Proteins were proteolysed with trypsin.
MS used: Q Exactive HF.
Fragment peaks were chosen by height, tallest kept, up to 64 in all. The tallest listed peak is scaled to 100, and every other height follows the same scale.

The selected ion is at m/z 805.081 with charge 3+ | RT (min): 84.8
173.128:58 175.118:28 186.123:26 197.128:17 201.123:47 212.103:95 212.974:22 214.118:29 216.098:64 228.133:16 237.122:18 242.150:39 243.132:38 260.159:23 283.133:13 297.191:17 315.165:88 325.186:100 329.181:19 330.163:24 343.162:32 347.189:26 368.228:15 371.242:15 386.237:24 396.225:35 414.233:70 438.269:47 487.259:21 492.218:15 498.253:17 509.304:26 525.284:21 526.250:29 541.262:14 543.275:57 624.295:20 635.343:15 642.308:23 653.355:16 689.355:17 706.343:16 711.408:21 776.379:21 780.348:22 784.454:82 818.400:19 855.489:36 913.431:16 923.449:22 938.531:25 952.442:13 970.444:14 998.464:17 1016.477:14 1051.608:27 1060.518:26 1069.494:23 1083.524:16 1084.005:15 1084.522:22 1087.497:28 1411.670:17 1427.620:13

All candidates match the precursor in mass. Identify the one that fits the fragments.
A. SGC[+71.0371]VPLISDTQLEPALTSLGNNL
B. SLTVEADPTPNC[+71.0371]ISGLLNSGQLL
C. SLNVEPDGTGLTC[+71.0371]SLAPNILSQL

C. Matched b and y fragment ions: 0 for A, 1 for B and 11 for C.

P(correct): 99%
Explained peaks: [(260.159, "y2"), (347.189, "y3"), (784.454, "y7"), (855.489, "y8"), (201.123, "b2"), (315.165, "b3"), (414.233, "b4"), (543.275, "b5"), (913.431, "b9"), (970.444, "b10"), (1083.524, "b11"), (242.150, "y2-H2O"), (243.132, "y2-NH3"), (329.181, "y3-H2O"), (330.163, "y3-NH3"), (396.225, "b4-H2O"), (526.250, "b5-NH3"), (952.442, "b10-H2O"), (173.128, "a2"), (386.237, "a4"), (216.098, "int GTG"), (325.186, "int PNI"), (343.162, "int NVE"), (438.269, "int PNIL"), (541.262, "int PDGTGL"), (653.355, "int PNILSQ")]